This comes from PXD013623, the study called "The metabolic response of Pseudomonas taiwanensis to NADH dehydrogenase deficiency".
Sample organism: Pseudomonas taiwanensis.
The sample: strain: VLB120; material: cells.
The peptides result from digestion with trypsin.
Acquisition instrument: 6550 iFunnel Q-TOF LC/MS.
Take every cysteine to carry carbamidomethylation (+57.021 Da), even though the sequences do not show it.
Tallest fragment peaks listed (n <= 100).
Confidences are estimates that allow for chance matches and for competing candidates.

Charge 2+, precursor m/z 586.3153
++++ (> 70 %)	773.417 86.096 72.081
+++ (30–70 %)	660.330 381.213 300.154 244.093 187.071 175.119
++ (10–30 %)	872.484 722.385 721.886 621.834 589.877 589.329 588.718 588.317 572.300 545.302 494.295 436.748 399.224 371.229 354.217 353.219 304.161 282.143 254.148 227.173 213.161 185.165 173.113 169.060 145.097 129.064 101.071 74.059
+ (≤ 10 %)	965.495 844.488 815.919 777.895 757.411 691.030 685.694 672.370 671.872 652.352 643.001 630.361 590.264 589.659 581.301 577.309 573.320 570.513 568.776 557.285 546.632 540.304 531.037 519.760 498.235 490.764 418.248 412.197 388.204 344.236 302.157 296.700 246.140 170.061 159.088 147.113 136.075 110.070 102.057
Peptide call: EGLVLDQIER, secure
Modified residues: none
Chemical formula: C50H86N14O18
Calculated mass: 1170.6245 Da
Precursor error: -7.2 ppm
Matched intensity: 61%
Protein: DUF726 domain-containing protein (HU747_04755, A0ABR6V3A6)
Location: 630-639
Species: Pseudomonas taiwanensis
Observed mass: 1170.616 Da
Labelled peaks:
y1: 175.12
y2: 304.16
y4: 545.30
y5: 660.33
y6: 773.42
y7: 872.48
y7²⁺: 436.75
b2: 187.07
b3: 300.15
b4: 399.22
b2-H2O: 169.06
b3-H2O: 282.14
b4-H2O: 381.21
b5-H2O: 494.30
a1: 102.06
a4: 371.23
precursor-H2O²⁺: 577.31
int LV-CO: 185.17
int LV: 213.16
int DQ: 244.09
V immonium: 72.08
L/I immonium: 86.10
Q immonium: 101.07
b2-H2O+i: 170.06